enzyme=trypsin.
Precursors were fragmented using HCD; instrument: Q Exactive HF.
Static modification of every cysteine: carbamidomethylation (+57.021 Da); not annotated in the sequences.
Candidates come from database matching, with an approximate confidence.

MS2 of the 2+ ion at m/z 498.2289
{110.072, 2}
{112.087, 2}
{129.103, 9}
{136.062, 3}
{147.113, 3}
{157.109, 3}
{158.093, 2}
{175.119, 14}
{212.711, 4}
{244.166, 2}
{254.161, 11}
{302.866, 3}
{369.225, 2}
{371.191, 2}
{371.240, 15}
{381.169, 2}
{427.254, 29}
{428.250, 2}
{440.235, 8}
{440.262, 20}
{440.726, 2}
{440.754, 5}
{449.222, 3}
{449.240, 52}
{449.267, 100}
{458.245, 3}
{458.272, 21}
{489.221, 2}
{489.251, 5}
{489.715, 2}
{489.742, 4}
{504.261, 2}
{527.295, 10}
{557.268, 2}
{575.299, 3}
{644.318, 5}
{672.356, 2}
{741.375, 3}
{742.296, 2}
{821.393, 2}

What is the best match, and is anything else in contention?
RPS[Phospho]APMTR (99%)

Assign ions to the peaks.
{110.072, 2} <unassigned>
{112.087, 2} <immonium R-NH3>
{129.103, 9} <unassigned>
{136.062, 3} <unassigned>
{147.113, 3} <unassigned>
{157.109, 3} <y1-H2O>
{158.093, 2} <y1-NH3>
{175.119, 14} <y1>
{212.711, 4} <unassigned>
{244.166, 2} <unassigned>
{254.161, 11} <b2>
{302.866, 3} <unassigned>
{369.225, 2} <unassigned>
{371.191, 2} <y7-H3PO4²⁺>
{371.240, 15} <unassigned>
{381.169, 2} <unassigned>
{427.254, 29} <unassigned>
{428.250, 2} <unassigned>
{440.235, 8} <unassigned>
{440.262, 20} <unassigned>
{440.726, 2} <unassigned>
{440.754, 5} <unassigned>
{449.222, 3} <unassigned>
{449.240, 52} <prec-H3PO4²⁺>
{449.267, 100} <unassigned>
{458.245, 3} <unassigned>
{458.272, 21} <unassigned>
{489.221, 2} <prec-H2O²⁺>
{489.251, 5} <unassigned>
{489.715, 2} <prec-NH3²⁺>
{489.742, 4} <unassigned>
{504.261, 2} <y4>
{527.295, 10} <unassigned>
{557.268, 2} <unassigned>
{575.299, 3} <y5>
{644.318, 5} <y6-H3PO4>
{672.356, 2} <unassigned>
{741.375, 3} <y7-H3PO4>
{742.296, 2} <y6>
{821.393, 2} <unassigned>

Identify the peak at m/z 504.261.
That peak, m/z 504.261, is y4: the last 4 residues (PMTR), charge 1+.